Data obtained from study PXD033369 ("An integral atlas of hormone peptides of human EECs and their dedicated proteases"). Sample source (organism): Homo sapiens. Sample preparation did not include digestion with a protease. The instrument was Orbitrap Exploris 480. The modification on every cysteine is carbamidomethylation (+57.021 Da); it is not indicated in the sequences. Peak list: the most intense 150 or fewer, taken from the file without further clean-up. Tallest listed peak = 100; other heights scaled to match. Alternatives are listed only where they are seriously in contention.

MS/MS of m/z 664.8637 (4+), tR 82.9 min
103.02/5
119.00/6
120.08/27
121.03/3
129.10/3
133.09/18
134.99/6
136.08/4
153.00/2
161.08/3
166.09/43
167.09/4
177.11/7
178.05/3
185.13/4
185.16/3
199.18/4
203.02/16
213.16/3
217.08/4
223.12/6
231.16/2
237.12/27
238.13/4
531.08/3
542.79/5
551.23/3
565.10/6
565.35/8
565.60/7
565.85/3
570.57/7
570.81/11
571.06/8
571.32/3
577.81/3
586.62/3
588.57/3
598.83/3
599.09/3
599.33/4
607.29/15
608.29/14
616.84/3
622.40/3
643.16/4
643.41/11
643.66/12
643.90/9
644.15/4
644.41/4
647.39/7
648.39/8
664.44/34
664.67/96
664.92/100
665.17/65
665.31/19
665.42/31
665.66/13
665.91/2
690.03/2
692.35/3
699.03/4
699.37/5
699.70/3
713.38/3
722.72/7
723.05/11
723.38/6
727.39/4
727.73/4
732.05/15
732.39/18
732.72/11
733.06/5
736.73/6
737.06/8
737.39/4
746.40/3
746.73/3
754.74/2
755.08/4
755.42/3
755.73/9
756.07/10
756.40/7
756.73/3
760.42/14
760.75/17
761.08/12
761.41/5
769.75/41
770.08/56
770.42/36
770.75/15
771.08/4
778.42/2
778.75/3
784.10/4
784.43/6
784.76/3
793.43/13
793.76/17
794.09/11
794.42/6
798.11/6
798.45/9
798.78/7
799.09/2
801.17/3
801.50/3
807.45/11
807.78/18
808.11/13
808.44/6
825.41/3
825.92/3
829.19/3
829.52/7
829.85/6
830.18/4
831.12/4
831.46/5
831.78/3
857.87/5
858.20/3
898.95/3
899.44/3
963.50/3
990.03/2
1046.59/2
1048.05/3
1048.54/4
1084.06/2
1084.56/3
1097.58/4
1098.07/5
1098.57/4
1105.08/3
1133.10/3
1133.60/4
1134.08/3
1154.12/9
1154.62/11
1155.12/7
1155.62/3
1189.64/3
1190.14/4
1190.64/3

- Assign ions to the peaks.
  y1 166.09
y2 237.12
b2 217.08
b9++ 542.79
b10++ 599.33
b12++ 692.35
b14++ 825.41
b15++ 898.95
b18++ 1048.05
b18+++ 699.03
b19++ 1097.58
b19+++ 732.05
b20++ 1154.12
b20+++ 769.75
b21+++ 807.45
b22+++ 831.12
y14-NH3++ 778.42
F immonium 120.08
y1 iso1 167.09
y2 iso1 238.13
b18+++ iso1 699.37
b18+++ iso2 699.70
b19+++ iso1 732.39
b19+++ iso2 732.72
b19+++ iso3 733.06
b20+++ iso1 770.08
b20+++ iso2 770.42
b20+++ iso3 770.75
b21+++ iso1 807.78
b21+++ iso2 808.11
b21+++ iso3 808.44
b22+++ iso1 831.46
b15++ iso1 899.44
b20++ iso1 1154.62
b20++ iso2 1155.12
b20++ iso3 1155.62

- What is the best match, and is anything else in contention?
  SEIAHRFKDLGEEHFKGLVLIAF
Chance of being right: 99%

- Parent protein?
  Albumin (ALB, P02769, Bos taurus), residues 29 to 51.

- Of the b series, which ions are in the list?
  b2, b9, b10, b12, b14, b15, b18, b19, b20, b21 and b22.

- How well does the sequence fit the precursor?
  Theoretical m/z = 664.8616, thus error = +3.2 ppm.